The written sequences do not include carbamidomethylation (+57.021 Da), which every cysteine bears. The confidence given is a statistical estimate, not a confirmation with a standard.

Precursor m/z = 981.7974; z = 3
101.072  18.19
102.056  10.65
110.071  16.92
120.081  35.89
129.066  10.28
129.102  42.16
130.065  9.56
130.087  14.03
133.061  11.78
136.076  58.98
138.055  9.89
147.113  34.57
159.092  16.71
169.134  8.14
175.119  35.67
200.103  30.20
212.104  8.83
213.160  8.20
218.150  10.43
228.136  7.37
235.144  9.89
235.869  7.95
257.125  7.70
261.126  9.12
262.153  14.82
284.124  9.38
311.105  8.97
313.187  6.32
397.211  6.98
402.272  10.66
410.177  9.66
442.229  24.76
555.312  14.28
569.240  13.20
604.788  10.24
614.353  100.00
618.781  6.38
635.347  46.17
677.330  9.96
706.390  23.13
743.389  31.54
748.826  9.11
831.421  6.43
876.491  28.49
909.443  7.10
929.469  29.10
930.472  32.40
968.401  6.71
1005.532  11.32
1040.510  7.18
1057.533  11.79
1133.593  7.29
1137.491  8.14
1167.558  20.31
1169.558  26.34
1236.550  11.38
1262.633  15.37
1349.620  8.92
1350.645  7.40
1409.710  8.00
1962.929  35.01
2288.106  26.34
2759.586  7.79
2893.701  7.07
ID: SSPLHGNAEEDVIM(+15.99)YVQQWEPDALAK - 90%
Protein: Phosphatidylinositol 4-phosphate 5-kinase (Tb07.21H15.560, Q57XR1)
Residues: 660-685
Organism: Trypanosoma brucei
Measured neutral mass: 2942.370 Da
Order taken from the database: S1-D11, Y15-Q17, P21-D22, A23-L24
Peak assignments: 614.353 -> y(6), 136.076 -> Imm-Y, 129.102 -> y(1)-H2O, 147.113 -> y(1), 930.472 -> y(8) 13C, 743.389 -> y(7), 929.469 -> y(8), 1167.558 -> y(10)-H2O, 101.072 -> Imm-Q, 110.071 -> Imm-H, 159.092 -> Imm-W, 130.087 -> y(1)-NH3, 569.240 -> b(11)++, 1057.533 -> y(9), 1236.550 -> b(12), 402.272 -> y(4), 102.056 -> Imm-E, 218.150 -> y(2), 410.177 -> int. M(+15.99)YV, 284.124 -> int. PDA, 748.826 -> b(14)++, 1349.620 -> b(13), 1137.491 -> b(11), 1040.510 -> y(9)-NH3, 397.211 -> int. PDAL, 618.781 -> b(12)++

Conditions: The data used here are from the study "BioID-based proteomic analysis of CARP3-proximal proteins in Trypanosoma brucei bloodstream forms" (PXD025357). Sampled organism(s): Trypanosoma brucei. Recorded for this sample: material: cells; time: bloodstream form. Protease used: trypsin. Acquired on Q Exactive. Processing: isotope clusters collapsed and converted to charge 1; other peaks left as measured.